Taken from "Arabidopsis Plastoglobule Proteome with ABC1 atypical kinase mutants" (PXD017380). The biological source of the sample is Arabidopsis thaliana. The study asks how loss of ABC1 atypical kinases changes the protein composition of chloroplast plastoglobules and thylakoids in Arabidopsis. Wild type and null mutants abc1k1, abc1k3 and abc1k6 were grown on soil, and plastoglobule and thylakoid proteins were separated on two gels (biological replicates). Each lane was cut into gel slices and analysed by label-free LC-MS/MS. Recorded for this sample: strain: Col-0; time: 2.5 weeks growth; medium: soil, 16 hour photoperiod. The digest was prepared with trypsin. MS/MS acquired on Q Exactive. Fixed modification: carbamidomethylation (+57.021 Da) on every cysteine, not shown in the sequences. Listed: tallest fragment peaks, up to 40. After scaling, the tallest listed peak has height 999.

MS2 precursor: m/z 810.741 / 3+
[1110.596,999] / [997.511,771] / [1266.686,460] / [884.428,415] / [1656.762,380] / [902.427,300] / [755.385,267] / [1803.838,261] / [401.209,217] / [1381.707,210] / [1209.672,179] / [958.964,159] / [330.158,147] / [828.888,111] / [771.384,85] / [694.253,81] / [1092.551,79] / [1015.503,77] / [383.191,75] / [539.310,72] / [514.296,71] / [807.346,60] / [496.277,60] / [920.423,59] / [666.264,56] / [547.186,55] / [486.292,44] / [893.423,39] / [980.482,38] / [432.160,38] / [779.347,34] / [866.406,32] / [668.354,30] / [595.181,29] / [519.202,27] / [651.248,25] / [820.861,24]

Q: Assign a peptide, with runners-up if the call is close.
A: SLEALIFDCDGVILESENLHR, 99%

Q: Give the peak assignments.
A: 383.191 -> b4-H2O, 401.209 -> b4, 432.160 -> internal CDGV, 486.292 -> a5, 496.277 -> b5-H2O, 514.296 -> b5, 539.310 -> y4, 668.354 -> y5, 755.385 -> y6, 771.384 -> y13++, 828.888 -> y14++, 866.406 -> y7-H2O, 884.428 -> y7, 893.423 -> y15-H2O++, 902.427 -> y15++, 958.964 -> y16++, 980.482 -> y8-NH3, 997.511 -> y8, 1015.503 -> y17++, 1110.596 -> y9, 1209.672 -> y10, 1266.686 -> y11, 1381.707 -> y12, 1656.762 -> y14, 1803.838 -> y15

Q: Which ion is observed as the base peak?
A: mz=1110.596; ion=y9; description=the last 9 residues (ILESENLHR), charge 1+

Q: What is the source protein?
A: Haloacid dehalogenase-like hydrolase domain-containing protein At4g39970 (At4g39970, Q680K2), residues 62 to 82; number of other genes with the same peptide: 4.

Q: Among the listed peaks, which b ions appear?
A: b4 and b5.

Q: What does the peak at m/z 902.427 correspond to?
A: Ion y15++ is the peak at m/z 902.427: the last 15 residues (FDCDGVILESENLHR), charge 2+.